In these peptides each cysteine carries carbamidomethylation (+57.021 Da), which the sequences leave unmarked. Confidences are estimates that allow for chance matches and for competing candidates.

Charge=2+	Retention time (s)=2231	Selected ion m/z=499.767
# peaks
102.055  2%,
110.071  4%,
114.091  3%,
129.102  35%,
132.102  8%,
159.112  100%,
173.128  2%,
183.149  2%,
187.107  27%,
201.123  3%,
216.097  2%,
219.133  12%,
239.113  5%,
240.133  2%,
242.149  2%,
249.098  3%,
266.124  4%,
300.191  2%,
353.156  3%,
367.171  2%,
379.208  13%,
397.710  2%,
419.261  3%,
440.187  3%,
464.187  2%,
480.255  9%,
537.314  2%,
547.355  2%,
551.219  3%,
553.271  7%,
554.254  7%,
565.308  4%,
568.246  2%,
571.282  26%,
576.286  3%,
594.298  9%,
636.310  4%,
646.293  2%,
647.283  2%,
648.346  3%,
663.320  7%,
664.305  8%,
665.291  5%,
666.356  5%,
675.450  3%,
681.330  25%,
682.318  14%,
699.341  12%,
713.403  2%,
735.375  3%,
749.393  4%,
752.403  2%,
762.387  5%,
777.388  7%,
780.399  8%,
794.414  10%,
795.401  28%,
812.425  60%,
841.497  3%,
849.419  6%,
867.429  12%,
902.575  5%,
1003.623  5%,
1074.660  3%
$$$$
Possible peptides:
* SVIQHTNSL, near certain
Mods: none; Molecular formula: C42H71N13O15; Calculated mass: 997.5193 Da; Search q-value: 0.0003; Order not fixed by the main ion series: S1-V2
Fragment ions:
* 159.112 = a2+
* 812.425 = y7+
* 795.401 = y7-NH3+
* 187.107 = b2+
* 571.282 = y5+
* 681.330 = y6-H2O+
* 682.318 = y6-NH3+
* 379.208 = internal-IQH
* 867.429 = b8+
* 219.133 = y2+
* 699.341 = y6+
* 794.414 = y7-H2O+
* 480.255 = internal-IQHT
* 132.102 = y1+
* 780.399 = b7+
* 554.254 = y5-NH3+
* 553.271 = y5-H2O+
* 849.419 = b8-H2O+
* 762.387 = b7-H2O+
* 666.356 = b6+
* 239.113 = internal-HT
* 110.071 = imm H
* 565.308 = b5+
* 266.124 = internal-QH
* 201.123 = y2-H2O+
* 440.187 = internal-HTNS
* 114.091 = y1-H2O+
* 353.156 = internal-HTN
* 648.346 = b6-H2O+
* 242.149 = internal-IQ
* 300.191 = b3+
* 752.403 = a7+
* 216.097 = internal-TN
* 367.171 = internal-QHT
* 397.710 = y7-H2O++
* 537.314 = a5+

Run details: Recorded for this sample: organism: Homo sapiens infected with Mycobacterium bovis BCG; strain: THP-1; material: macrophage-like cells (PMA-differentiated); treatment: infection with BCG-GFP; extract: HLA class I-bound peptides (W6/32 immunoprecipitation); fraction: pooled odd HPLC fractions. The spectra come from peptides that were not subjected to protease digestion. Acquisition was done on Orbitrap Fusion Lumos.